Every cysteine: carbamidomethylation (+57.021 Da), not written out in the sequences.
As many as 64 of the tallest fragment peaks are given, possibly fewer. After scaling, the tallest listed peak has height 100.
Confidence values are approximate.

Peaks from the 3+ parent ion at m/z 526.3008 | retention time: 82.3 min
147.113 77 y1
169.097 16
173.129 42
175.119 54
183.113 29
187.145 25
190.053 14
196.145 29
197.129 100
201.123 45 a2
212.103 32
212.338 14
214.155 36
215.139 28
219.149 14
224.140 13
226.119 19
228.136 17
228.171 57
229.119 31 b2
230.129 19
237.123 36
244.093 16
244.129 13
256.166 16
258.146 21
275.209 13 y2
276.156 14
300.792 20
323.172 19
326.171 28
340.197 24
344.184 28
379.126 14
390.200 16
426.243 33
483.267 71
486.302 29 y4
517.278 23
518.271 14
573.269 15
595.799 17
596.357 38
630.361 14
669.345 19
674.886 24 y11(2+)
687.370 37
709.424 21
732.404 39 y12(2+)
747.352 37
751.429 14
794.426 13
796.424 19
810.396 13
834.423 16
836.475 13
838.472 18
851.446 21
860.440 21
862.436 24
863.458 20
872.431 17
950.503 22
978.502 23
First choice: LDFLRPYSVPNKK (very likely)
Formula: C74H117N19O19
Theoretical neutral mass: 1575.8773 Da
Error: +2.1 ppm
Matched intensity: 15%
Cleavages seen: 5 of 12
Source protein: Proteasome subunit beta type-7 (Psmb7, Q9JHW0)
Taxon: Rattus norvegicus

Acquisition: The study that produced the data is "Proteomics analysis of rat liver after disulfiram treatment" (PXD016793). The sample was sourced from Rattus norvegicus. Sample conditions: strain: Sprague-Dawley; material: liver; treatment: none (standard diet alone); dose: 0 mg/kg body weight; medium: standard diet; time: 12 weeks. Protease: trypsin. Measured on Q Exactive (HCD).